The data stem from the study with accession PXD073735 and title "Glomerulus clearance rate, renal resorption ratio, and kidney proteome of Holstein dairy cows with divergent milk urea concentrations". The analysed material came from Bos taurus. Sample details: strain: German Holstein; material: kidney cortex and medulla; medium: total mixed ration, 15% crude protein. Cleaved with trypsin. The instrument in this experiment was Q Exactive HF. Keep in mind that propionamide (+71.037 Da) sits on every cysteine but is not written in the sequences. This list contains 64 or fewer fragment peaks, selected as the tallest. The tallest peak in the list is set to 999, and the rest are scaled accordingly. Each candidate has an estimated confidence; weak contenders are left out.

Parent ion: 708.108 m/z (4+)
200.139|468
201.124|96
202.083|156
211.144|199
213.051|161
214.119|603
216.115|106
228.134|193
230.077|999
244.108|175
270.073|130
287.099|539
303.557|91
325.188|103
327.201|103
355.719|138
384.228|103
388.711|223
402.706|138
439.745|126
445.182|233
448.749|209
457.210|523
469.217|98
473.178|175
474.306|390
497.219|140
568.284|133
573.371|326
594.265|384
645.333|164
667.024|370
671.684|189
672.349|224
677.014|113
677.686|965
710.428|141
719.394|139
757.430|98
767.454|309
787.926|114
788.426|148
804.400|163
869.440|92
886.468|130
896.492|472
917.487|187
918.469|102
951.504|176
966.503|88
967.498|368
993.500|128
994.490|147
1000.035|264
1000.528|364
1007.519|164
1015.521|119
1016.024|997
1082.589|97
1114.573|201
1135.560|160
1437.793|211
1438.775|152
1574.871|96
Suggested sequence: NDGWVNLPPFDHPLIW(+31.99)EGHVSLVR (90%)
Modifications: dioxidation on W16 | Molecular formula: C131H189N35O36 | Calculated mass: 2828.4034 Da | Cleavages seen: 13 of 23 | Source protein: L-serine deaminase (SDSL, A5PKH5) | Residues: 133-156 | Protein's organism: Bos taurus | Order not shown by the fragments: N1-D2, V5-L7, P9-D11, P13-I15, S21-R24
Assignments: NL-CO internal = 200.139 | SL internal = 201.124 | a2 = 202.083 | LP internal = 211.144 | b2-NH3 = 213.051 | VN internal = 214.119 | GW-CO internal = 216.115 | NL internal = 228.134 | b2 = 230.077 | GW internal = 244.108 | b3-NH3 = 270.073 | b3 = 287.099 | NLP internal = 325.188 | VNL internal = 327.201 | y6++ = 355.719 | y7++ = 384.228 | y8-H2O++ = 439.745 | a4 = 445.182 | y8++ = 448.749 | PPFD internal = 457.210 | b4 = 473.178 | y4 = 474.306 | y5 = 573.371 | PPFDH internal = 594.265 | y16+++ = 645.333 | y17+++ = 677.686 | y6 = 710.428 | y12++ = 719.394 | y7 = 767.454 | y13++ = 787.926 | y13++ 13C = 788.426 | y8 = 896.492 | y16++ = 967.498 | y17-NH3++ = 1007.519 | y17++ = 1016.024 | y9 = 1114.573 | y12 = 1437.793